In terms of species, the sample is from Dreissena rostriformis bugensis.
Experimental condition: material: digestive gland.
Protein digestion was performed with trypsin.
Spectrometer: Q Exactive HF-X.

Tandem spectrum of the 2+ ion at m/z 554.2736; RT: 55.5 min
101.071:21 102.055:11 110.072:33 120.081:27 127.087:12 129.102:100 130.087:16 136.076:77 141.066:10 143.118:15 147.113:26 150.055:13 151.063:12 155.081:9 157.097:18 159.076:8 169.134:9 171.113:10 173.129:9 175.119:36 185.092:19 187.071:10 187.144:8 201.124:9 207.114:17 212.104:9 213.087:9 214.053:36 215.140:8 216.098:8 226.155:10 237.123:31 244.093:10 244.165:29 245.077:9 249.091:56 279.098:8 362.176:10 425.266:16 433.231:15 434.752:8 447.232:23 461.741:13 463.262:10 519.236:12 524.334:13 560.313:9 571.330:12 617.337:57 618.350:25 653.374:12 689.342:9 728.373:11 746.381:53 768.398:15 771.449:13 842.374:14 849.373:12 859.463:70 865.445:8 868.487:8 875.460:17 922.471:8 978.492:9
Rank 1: TM(+15.99)LEGLSAGGR 0.99
Molecular formula: C44H78N14O17S
Theoretical neutral mass: 1106.5390 Da
Precursor mass error: -5.7 ppm
Intensity explained: 29%
Bond coverage: 6 of 10
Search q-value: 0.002
Termini: one end was not made by the enzyme
Residues whose order the peaks leave open: T1-M2, S7-G10
Explained peaks: {"859.463": "y9", "617.337": "y7", "249.091": "b2", "746.381": "y8", "175.119": "y1", "447.232": "y5", "185.092": "b2-CH4SO", "728.373": "y8-H2O", "102.055": "imm E", "362.176": "b3", "560.313": "y6", "216.098": "int SAG"}